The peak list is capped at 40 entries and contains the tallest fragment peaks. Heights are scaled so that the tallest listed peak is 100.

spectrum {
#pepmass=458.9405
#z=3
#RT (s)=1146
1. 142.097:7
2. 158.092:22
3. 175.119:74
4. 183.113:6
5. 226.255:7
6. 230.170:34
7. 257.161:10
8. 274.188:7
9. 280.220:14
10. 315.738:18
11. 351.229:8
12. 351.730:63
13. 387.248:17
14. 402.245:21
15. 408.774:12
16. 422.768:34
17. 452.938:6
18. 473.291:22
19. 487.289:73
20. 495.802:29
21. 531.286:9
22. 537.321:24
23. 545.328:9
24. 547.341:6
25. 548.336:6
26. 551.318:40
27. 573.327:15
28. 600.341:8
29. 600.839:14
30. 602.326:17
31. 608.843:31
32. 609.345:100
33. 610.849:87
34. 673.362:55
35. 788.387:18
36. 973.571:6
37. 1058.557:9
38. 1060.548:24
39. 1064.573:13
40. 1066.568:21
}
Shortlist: {"[TMT6plex]-K[TMT6plex]DAAEQVR": "99%"}
Molecular formula: C53[13C]8H105N15[15N]2O18; Calculated monoisotopic mass: 1373.8033 Da; Error: -2.6 ppm; Share of listed intensity explained: 51%; Backbone bonds with an ion: 7 of 7; Protein match: Ataxin-2 (ATXN2, Q99700); Residues whose order the peaks leave open: none
Interpreted peaks: 175.119: y1 | 487.289: b5(2+) | 351.730: b2(2+) | 673.362: y6 | 551.318: b6(2+) | 230.170: whole tag | 422.768: b4(2+) | 158.092: y1-NH3 | 402.245: y3 | 788.387: y7 | 387.248: b3(2+) | 602.326: y5 | 257.161: y2-NH3 | 531.286: y4 | 274.188: y2 | 973.571: b5 | 452.938: p-H2O(3+)

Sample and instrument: The origin of the sample is Homo sapiens. Recorded for this sample: strain: SaOS-2; material: osteosarcoma cells; tmt mix: MST4 overexpression and empty vector control, three replicates each. Protein digestion was performed with trypsin. Instrument and fragmentation method: Orbitrap Fusion, HCD.